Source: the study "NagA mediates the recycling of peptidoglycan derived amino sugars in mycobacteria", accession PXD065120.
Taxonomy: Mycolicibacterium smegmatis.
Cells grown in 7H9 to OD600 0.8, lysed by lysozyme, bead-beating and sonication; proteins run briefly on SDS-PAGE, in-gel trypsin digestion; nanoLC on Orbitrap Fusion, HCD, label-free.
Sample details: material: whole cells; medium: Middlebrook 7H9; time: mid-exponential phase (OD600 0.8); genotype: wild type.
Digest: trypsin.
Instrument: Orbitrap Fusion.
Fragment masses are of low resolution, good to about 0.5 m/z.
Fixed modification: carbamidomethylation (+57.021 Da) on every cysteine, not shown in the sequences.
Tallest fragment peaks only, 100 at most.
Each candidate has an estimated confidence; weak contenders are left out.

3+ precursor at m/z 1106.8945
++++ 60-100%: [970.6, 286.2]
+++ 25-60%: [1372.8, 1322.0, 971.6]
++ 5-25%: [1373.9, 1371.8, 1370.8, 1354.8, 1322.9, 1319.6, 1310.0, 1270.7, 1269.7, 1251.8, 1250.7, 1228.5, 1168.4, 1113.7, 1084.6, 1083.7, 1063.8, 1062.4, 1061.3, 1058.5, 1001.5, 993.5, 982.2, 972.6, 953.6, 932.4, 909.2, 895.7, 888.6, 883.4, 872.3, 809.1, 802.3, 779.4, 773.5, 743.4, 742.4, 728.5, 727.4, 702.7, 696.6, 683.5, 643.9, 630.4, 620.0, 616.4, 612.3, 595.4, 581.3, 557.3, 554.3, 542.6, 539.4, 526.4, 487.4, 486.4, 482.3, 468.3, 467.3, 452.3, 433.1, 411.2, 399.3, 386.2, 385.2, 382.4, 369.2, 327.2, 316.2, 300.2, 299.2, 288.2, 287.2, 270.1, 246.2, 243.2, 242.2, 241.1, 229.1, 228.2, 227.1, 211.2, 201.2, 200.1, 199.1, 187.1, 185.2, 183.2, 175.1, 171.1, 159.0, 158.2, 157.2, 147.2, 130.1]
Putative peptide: DAVVLNAAGAM[Oxidation]VAHAGLASDAQWLPAWEAGLAR
Estimated confidence: 90%
Mods: oxidation on M11 | Elemental formula: C147H228N42O44S | Theoretical neutral mass: 3317.6615 Da | Error: +0.0 ppm | Backbone bonds with an ion: 13 of 32 | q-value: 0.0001
Assignments: 970.6 y9, 286.2 b3, 971.6 y9 13C, 385.2 b4, 175.1 y1, 187.1 b2, 487.4 y5, 1269.7 y11, 1083.7 y10, 683.5 b7, 542.6 y10++, 1270.7 y11 13C, 802.3 y7, 157.2 y1-H2O, 595.4 b6-NH3, 228.2 y2-H2O, 399.3 y4-NH3, 616.4 y6, 1001.5 a11, 612.3 b6, 246.2 y2